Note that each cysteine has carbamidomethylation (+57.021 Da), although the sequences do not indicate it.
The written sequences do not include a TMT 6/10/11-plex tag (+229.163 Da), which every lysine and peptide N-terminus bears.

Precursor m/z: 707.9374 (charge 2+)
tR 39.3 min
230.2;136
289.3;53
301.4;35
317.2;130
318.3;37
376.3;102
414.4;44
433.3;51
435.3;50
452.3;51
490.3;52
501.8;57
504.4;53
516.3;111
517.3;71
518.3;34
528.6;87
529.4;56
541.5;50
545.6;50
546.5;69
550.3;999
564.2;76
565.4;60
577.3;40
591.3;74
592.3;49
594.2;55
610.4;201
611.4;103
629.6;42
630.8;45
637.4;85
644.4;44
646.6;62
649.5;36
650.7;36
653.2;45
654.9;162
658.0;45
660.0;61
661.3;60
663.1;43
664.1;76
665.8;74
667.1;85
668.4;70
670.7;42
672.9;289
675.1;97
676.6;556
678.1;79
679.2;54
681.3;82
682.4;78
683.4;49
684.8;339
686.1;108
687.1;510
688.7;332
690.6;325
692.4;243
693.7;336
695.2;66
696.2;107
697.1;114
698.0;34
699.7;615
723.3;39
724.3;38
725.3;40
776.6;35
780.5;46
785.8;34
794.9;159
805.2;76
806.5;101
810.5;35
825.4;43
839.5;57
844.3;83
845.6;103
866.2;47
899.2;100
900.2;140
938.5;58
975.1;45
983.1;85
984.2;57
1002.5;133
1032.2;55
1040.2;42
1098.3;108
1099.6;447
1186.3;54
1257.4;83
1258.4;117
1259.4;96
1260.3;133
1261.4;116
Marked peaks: 376.3 y1 +K; 490.3 y2 +N; 591.3 y3 +T; 692.4 y4 +T; 550.3 y8 2+; 317.2 b1 +S; 414.4 b2 +P; 610.4 b4 +PV; 723.3 b5 +I; 806.5 b6-H2O; 289.3 a1; 611.4 b4 isotope
Proposed peptides:
* SPPVITTNK [0.99]
Calculated monoisotopic mass: 1413.8597 Da; Error: +0.4 ppm; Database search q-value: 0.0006; Protein match: Extracellular matrix organizing protein FRAS1 (FRAS1, Q86XX4); Protein positions: 2198-2206; Residues whose order the peaks leave open: P3-V4

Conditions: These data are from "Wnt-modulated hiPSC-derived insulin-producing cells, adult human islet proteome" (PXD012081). Sample from Homo sapiens. Experimental condition: run type: fraction series; material: hiPSC-derived pancreatic endocrine cells and adult pancreatic islets (mixed in TMT pool); extract: basic pH reversed-phase peptide fraction. Proteins were cut into peptides with trypsin. The spectra come from Orbitrap Fusion, and fragmentation was by CID. Fragment m/z values are accurate only to about 0.5.